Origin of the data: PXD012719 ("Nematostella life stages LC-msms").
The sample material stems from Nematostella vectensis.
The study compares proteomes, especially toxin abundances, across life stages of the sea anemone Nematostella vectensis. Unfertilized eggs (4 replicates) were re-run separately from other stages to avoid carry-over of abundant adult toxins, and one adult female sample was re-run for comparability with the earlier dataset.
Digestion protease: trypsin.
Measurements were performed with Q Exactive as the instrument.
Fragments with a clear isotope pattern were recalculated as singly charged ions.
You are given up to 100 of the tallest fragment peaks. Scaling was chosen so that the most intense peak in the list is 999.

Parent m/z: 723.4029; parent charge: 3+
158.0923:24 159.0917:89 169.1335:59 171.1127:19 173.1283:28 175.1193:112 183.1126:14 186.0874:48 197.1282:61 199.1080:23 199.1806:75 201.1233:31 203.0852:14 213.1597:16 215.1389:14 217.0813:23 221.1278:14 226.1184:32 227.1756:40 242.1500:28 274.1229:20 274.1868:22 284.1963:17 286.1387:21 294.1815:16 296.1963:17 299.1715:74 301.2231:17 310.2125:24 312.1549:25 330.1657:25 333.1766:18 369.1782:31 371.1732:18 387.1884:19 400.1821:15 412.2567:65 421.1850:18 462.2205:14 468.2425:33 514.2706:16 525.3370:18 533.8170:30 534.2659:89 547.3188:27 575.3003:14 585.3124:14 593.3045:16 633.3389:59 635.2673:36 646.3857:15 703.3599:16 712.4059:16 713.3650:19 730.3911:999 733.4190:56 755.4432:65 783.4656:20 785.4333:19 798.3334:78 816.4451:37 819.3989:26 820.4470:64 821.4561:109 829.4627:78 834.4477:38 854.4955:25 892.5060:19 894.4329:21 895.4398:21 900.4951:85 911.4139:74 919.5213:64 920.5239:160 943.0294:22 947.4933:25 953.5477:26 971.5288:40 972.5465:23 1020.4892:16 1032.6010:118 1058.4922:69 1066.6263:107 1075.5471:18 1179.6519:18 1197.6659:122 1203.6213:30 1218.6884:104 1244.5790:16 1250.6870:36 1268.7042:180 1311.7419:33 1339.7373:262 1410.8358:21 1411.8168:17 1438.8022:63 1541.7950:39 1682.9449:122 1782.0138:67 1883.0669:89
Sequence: GDLTVLRPTLMAAVPVIMDR - 99%
Modified residues: none
Intensity explained: 61%
Backbone bonds with an ion: 15 of 19
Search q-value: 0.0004
Protein's organism: Nematostella vectensis
Observed mass: 2167.187 Da
Order not shown by the fragments: G1-L3, P8-T9, M18-D19
What each peak is: 158.0923 y1-NH3, 169.1335 VP-CO internal, 171.1127 AV internal, 173.1283 TV-CO internal, 175.1193 y1, 183.1126 TV-H2O internal, 197.1282 VP internal, 199.1080 PT internal, 201.1233 TV internal, 203.0852 MA internal, 213.1597 VL internal, 215.1389 LT internal, 242.1500 AAV internal, 274.1229 MAA internal, 286.1387 b3, 296.1963 VPV internal, 310.2125 PVI internal, 312.1549 DLT-H2O internal, 330.1657 DLT internal, 369.1782 b4-H2O, 387.1884 b4, 421.1850 y3, 468.2425 b5-H2O, 514.2706 PTLMA internal, 533.8170 b10++, 534.2659 y4, 633.3389 y5, 713.3650 y6-NH3, 730.3911 y6, 755.4432 b7, 785.4333 y14++, 829.4627 y7, 900.4951 y8, 953.5477 b9, 971.5288 y9, 1066.6263 b10, 1179.6519 b11-H2O, 1197.6659 b11, 1250.6870 b12-H2O, 1268.7042 b12, 1311.7419 a13, 1339.7373 b13, 1438.8022 b14, 1682.9449 y15, 1782.0138 y16, 1883.0669 y17